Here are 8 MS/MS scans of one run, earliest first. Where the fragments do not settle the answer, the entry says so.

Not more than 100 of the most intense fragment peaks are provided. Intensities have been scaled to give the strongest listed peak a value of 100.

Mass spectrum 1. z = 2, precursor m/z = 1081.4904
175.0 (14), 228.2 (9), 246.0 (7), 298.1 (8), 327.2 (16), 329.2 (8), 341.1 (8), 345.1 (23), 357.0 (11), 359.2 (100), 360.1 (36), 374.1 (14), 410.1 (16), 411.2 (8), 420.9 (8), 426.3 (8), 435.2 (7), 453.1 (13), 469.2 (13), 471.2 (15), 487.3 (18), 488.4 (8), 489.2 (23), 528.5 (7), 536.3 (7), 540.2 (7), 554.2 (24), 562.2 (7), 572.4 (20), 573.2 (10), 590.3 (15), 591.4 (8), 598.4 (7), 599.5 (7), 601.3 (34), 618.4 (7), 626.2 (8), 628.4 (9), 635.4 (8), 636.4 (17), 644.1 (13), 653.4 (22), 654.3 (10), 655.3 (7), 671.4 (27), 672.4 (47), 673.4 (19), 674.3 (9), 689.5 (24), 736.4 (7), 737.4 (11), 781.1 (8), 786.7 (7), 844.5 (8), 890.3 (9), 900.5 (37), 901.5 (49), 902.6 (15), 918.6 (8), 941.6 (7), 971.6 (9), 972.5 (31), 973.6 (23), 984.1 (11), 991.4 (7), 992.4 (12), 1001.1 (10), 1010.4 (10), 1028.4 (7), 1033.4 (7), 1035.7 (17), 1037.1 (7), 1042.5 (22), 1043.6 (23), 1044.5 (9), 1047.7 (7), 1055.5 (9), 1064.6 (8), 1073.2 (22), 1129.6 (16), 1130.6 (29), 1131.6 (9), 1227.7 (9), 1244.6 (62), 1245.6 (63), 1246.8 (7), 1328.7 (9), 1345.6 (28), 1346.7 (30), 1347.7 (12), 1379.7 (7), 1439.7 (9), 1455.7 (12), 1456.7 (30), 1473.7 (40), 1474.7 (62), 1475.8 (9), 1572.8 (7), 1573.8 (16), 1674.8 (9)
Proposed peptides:
#1 GSTGADTVQTNSAAGGN[+0.9840]ANQPSR	very likely
#2 GSTGADTVQTN[+0.9840]SAAGGNANQPSR	long shot
Calculated monoisotopic mass: 2160.9632 Da
Error: +1.4 ppm
Neutral mass: 2160.966 Da
Marked peaks, taking the likeliest candidate:
* 175.0 = y1
* 359.2 = y3
* 487.3 = y4
* 601.3 = y5
* 672.4 = y6
* 844.5 = y8
* 901.5 = y9
* 972.5 = y10
* 1043.6 = y11
* 1130.6 = y12
* 1244.6 = y13
* 1345.6 = y14
* 1473.7 = y15
* 737.4 = y15²⁺
* 1572.8 = y16
* 374.1 = b5
* 489.2 = b6
* 590.3 = b7
* 689.5 = b8
* 918.6 = b10
* 1328.7 = y14-NH3
* 1455.7 = y15-H2O
* 1456.7 = y15-NH3
* 228.2 = b3-H2O
* 471.2 = b6-H2O
* 671.4 = b8-H2O
* 900.5 = b10-H2O
* 562.2 = a7
* 488.4 = y4+i
* 591.4 = b7+i
* 673.4 = y6+i
* 902.6 = y9+i
* 973.6 = y10+i
* 1044.5 = y11+i
* 1131.6 = y12+i

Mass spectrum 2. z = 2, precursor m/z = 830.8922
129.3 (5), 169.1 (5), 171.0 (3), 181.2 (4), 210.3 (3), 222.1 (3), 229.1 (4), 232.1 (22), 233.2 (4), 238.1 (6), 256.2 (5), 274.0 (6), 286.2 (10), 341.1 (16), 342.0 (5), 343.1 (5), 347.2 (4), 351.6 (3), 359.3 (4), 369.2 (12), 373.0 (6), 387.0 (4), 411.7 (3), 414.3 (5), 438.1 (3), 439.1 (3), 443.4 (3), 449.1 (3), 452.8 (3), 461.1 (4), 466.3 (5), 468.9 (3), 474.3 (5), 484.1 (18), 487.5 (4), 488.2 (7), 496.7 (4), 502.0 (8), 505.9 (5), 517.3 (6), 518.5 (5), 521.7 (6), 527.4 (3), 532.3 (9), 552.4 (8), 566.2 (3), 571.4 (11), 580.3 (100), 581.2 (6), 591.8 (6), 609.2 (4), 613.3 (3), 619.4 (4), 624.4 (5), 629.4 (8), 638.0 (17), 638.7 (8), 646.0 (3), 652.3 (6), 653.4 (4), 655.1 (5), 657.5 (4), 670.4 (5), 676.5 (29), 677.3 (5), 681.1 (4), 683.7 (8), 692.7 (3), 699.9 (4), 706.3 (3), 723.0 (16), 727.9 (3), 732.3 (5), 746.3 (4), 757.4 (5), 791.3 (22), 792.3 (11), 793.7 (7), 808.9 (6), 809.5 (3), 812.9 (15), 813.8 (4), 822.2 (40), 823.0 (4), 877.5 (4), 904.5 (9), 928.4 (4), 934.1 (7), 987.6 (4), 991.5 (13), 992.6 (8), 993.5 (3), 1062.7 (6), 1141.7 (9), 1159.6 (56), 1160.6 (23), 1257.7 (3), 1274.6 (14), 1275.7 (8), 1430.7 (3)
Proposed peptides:
#1 ESGIDPASLN[+0.9840]GSGKDGR	near certain
Calculated monoisotopic mass: 1659.7700 Da
Error: -0.1 ppm
Neutral mass: 1659.770 Da
Marked peaks:
* 232.1 = y2
* 347.2 = y3
* 532.3 = y5
* 619.4 = y6
* 676.5 = y7
* 791.3 = y8
* 904.5 = y9
* 991.5 = y10
* 1159.6 = y12
* 580.3 = y12²⁺
* 1274.6 = y13
* 638.0 = y13²⁺
* 723.0 = y15²⁺
* 670.4 = b7
* 757.4 = b8
* 1141.7 = y12-H2O
* 1257.7 = y13-NH3
* 256.2 = b3-H2O
* 369.2 = b4-H2O
* 484.1 = b5-H2O
* 652.3 = b7-H2O
* 359.3 = a4
* 571.4 = a6 or y12-H2O²⁺
* 822.2 = precursor-H2O²⁺
* 677.3 = y7+i
* 792.3 = y8+i
* 992.6 = y10+i
* 1160.6 = y12+i
* 1275.7 = y13+i

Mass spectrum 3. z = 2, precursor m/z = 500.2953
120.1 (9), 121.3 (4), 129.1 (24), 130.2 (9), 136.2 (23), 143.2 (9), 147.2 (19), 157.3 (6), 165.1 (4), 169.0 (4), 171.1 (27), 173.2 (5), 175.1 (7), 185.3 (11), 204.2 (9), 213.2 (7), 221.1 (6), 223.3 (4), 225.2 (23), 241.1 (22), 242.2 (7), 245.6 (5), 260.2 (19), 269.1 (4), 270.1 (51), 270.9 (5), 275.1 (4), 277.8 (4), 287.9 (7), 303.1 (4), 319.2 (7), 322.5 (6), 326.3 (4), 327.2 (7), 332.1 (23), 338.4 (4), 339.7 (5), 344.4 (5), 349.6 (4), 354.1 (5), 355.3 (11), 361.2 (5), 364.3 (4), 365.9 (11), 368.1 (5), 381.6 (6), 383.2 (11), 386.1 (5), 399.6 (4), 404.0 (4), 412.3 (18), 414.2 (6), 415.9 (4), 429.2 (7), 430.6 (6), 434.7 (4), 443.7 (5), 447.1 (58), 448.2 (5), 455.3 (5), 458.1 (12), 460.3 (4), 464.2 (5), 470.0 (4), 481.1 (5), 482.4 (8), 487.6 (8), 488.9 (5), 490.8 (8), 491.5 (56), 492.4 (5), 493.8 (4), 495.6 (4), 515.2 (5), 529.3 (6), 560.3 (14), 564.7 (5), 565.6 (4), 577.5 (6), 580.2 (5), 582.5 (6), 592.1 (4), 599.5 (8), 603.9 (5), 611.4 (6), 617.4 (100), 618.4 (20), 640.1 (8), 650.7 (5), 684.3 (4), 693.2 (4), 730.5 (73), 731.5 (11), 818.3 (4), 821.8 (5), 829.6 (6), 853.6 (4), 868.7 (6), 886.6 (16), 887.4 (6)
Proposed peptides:
#1 IGVLGIN[+0.9840]GAGK	near certain
Calculated monoisotopic mass: 998.5760 Da
Error: +0.0 ppm
Neutral mass: 998.576 Da
Marked peaks:
* 147.2 = y1
* 204.2 = y2
* 275.1 = y3
* 332.1 = y4
* 447.1 = y5
* 560.3 = y6
* 617.4 = y7
* 730.5 = y8
* 365.9 = y8²⁺
* 829.6 = y9
* 886.6 = y10
* 171.1 = b2
* 270.1 = b3
* 383.2 = b4
* 853.6 = b10
* 129.1 = y1-H2O
* 143.2 = a2
* 355.3 = a4
* 491.5 = precursor-H2O²⁺
* 448.2 = y5+i
* 618.4 = y7+i
* 731.5 = y8+i

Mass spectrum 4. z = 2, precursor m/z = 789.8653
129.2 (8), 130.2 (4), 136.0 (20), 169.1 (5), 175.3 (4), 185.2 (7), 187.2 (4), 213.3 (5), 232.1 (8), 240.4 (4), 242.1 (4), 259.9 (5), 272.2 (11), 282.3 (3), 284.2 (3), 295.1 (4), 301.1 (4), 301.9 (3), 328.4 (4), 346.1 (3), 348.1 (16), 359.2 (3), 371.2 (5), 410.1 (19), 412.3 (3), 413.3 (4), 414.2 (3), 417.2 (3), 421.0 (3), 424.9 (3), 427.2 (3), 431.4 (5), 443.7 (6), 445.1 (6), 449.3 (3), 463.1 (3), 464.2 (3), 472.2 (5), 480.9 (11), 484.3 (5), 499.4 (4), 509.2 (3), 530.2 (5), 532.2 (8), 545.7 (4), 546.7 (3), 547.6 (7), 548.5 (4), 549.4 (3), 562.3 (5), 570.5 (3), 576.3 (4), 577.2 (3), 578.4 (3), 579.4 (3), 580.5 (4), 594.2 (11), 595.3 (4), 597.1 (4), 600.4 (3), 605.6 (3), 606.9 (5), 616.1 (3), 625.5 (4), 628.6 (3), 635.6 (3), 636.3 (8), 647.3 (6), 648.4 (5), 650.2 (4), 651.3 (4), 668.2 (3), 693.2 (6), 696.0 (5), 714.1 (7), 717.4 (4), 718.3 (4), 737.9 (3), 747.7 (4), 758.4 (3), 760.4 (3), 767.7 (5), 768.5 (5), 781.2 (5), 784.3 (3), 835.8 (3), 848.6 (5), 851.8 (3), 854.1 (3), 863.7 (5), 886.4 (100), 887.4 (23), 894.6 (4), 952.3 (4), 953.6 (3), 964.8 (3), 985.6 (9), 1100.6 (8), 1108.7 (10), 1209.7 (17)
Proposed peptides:
#1 LAYMDVPAADN[+0.9840]ANGR	very likely
#2 LAYMDVPAADNAN[+0.9840]GR	long shot
Calculated monoisotopic mass: 1577.7144 Da
Error: +1.0 ppm
Neutral mass: 1577.716 Da
Marked peaks, taking the likeliest candidate:
* 175.3 = y1
* 232.1 = y2
* 346.1 = y3
* 417.2 = y4
* 532.2 = y5
* 647.3 = y6
* 886.4 = y9
* 985.6 = y10
* 1100.6 = y11
* 185.2 = b2
* 348.1 = b3
* 594.2 = b5
* 693.2 = b6
* 576.3 = b5-H2O
* 136.0 = Y immonium
* 595.3 = b5+i
* 887.4 = y9+i

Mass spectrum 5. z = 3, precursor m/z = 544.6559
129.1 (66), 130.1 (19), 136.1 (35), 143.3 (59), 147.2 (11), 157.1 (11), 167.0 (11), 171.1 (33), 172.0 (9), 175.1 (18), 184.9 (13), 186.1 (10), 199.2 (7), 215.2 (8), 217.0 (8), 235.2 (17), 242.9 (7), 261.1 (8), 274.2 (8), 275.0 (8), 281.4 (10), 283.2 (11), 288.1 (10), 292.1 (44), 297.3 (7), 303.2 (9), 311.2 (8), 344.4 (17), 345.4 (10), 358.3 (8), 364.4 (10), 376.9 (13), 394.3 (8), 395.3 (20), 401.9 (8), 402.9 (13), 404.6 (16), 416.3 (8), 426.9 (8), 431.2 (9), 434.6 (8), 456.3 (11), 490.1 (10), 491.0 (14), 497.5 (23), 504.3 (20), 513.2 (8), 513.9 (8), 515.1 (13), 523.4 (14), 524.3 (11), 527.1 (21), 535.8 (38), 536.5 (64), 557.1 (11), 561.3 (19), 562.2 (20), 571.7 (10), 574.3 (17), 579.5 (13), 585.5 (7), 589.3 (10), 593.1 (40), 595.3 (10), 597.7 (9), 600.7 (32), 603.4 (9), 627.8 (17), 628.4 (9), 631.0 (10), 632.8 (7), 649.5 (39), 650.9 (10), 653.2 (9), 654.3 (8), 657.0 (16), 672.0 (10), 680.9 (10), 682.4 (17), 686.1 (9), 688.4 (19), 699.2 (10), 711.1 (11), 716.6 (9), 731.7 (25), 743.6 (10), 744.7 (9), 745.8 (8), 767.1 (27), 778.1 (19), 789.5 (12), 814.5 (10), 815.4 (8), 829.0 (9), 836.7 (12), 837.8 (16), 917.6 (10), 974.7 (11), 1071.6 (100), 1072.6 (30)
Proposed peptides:
#1 VAVYKPGQPLFTLAK	near certain
Calculated monoisotopic mass: 1630.9447 Da
Error: +0.7 ppm
Neutral mass: 1630.946 Da
Marked peaks:
* 147.2 = y1
* 579.5 = y5
* 789.5 = y7
* 395.3 = y7²⁺
* 917.6 = y8
* 1071.6 = y10
* 536.5 = y10²⁺
* 731.7 = y13²⁺
* 767.1 = y14²⁺
* 171.1 = b2
* 561.3 = b5
* 358.3 = b7²⁺
* 743.6 = b14²⁺
* 129.1 = y1-H2O
* 143.3 = a2
* 600.7 = y11²⁺ or b11²⁺
* 136.1 = Y immonium
* 1072.6 = y10+i

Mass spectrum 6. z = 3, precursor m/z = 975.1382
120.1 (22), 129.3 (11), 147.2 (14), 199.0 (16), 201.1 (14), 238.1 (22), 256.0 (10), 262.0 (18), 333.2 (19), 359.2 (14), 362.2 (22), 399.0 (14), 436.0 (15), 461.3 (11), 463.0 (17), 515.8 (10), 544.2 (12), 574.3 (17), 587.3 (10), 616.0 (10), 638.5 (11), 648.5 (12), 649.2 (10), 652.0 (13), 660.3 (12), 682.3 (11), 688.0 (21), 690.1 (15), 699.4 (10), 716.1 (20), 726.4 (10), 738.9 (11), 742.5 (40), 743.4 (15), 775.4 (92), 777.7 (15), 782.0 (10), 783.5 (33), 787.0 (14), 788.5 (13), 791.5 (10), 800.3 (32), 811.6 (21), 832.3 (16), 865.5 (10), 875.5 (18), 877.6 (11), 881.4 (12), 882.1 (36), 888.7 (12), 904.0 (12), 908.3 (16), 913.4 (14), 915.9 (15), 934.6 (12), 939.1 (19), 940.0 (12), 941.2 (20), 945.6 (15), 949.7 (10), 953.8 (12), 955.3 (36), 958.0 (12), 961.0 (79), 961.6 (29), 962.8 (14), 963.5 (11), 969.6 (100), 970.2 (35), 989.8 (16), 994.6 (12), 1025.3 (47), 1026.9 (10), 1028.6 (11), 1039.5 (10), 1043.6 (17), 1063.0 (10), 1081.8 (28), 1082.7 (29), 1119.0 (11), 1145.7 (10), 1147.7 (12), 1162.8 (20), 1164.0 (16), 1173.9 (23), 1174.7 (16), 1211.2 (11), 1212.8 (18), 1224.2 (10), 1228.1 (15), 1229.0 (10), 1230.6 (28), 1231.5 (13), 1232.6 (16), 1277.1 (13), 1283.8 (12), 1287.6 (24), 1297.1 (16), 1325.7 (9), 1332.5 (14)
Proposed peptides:
#1 [+43.0058]-AFAEDGKLTADYPASIGSSEKPAPDGSAK	toss-up
Neutral mass: 2922.393 Da
Marked peaks:
* 147.2 = y1
* 362.2 = y4
* 574.3 = y6
* 742.5 = y8
* 1230.6 = y13
* 716.1 = y15²⁺
* 800.3 = y17²⁺
* 939.1 = y19²⁺
* 1025.3 = y21²⁺
* 1081.8 = y22²⁺
* 783.5 = y24³⁺
* 333.2 = b3
* 875.5 = b8
* 1162.8 = b11
* 1325.7 = b12
* 1224.2 = b24²⁺
* 129.3 = y1-H2O
* 1145.7 = y23²⁺ or b11-NH3
* 969.6 = precursor-H2O³⁺
* 120.1 = F immonium
* 743.4 = y8+i
* 1231.5 = y13+i

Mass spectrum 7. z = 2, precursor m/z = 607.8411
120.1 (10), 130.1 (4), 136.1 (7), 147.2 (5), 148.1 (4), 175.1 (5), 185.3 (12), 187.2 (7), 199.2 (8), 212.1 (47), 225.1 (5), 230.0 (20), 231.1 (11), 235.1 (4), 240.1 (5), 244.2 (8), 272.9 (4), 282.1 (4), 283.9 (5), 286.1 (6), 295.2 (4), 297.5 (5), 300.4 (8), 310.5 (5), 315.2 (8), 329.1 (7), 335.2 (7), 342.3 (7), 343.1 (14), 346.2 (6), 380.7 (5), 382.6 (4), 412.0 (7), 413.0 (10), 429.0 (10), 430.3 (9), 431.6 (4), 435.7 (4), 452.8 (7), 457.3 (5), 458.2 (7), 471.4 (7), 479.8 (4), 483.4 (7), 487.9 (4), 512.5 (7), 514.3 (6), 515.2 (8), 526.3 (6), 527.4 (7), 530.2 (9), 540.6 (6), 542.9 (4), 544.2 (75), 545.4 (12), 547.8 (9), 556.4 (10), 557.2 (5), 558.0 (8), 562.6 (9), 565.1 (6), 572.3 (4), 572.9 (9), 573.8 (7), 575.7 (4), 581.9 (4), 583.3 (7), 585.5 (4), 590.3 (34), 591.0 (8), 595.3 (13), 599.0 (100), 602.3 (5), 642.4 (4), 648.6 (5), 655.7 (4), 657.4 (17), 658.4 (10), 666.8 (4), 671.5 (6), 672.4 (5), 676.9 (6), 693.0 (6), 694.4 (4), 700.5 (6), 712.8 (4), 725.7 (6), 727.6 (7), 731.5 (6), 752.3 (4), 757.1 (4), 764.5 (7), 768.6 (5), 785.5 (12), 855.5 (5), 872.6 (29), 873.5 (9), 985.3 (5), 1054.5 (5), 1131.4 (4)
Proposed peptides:
#1 [+43.0058]-SVISQIPTAQK	very likely
Calculated monoisotopic mass: 1213.6667 Da
Error: +0.8 ppm
Neutral mass: 1213.668 Da
Marked peaks:
* 147.2 = y1
* 346.2 = y3
* 544.2 = y5
* 657.4 = y6
* 785.5 = y7
* 872.6 = y8
* 230.0 = b2
* 343.1 = b3
* 671.5 = b6
* 130.1 = y1-NH3
* 526.3 = y5-H2O
* 855.5 = y8-NH3
* 212.1 = b2-H2O
* 315.2 = a3
* 530.2 = a5
* 599.0 = precursor-H2O²⁺
* 545.4 = y5+i
* 658.4 = y6+i
* 873.5 = y8+i

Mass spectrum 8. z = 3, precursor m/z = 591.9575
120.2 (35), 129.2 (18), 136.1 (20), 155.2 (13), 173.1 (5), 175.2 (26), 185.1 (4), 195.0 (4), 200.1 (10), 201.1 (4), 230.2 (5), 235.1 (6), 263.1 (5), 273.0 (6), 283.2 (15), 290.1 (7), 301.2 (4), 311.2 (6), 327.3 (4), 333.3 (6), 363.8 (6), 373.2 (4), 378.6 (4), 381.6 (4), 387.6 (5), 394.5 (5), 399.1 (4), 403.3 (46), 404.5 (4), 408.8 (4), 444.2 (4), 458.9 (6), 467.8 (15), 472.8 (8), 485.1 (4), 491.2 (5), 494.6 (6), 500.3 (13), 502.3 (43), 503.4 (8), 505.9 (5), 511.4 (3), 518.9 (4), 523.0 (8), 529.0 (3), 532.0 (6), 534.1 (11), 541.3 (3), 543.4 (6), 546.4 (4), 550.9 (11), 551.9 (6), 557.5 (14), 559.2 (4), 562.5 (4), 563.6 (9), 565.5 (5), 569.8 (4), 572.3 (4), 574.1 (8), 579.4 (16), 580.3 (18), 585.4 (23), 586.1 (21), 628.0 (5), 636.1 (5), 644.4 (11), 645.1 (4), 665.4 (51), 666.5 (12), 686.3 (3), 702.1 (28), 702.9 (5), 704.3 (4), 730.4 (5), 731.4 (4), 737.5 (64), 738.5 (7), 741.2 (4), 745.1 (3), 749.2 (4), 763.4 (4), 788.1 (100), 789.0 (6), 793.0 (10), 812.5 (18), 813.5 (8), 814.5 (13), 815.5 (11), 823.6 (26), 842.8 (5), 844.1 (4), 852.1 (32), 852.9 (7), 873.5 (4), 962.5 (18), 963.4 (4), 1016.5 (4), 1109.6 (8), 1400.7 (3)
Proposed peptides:
#1 AGATADRN[+0.9840]GFFYVLDR	very likely
Calculated monoisotopic mass: 1772.8482 Da
Error: +1.4 ppm
Neutral mass: 1772.851 Da
Marked peaks:
* 175.2 = y1
* 290.1 = y2
* 403.3 = y3
* 502.3 = y4
* 665.4 = y5
* 333.3 = y5²⁺
* 812.5 = y6
* 1016.5 = y8
* 644.4 = y10²⁺
* 702.1 = y11²⁺
* 737.5 = y12²⁺
* 788.1 = y13²⁺
* 823.6 = y14²⁺
* 852.1 = y15²⁺
* 129.2 = b2
* 200.1 = b3
* 301.2 = b4
* 962.5 = b10
* 1109.6 = b11
* 557.5 = y9-H2O²⁺
* 814.5 = y14-H2O²⁺
* 283.2 = b4-H2O
* 472.8 = b10-H2O²⁺
* 500.3 = y8-NH3²⁺ or y8-H2O²⁺
* 586.1 = precursor-H2O³⁺
* 120.2 = F immonium
* 136.1 = Y immonium
* 503.4 = y4+i
* 666.5 = y5+i
* 813.5 = y6+i
* 963.4 = b10+i

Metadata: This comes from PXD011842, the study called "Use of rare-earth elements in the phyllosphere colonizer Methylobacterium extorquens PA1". Species: Methylorubrum extorquens PA1. The sample: strain: PA1; material: bacterial cells; setting: in planta (Arabidopsis thaliana phyllosphere). Digestion was done with trypsin. Setup: Orbitrap Fusion, HCD. Fragments were measured at unit resolution, so match them within 0.5 m/z.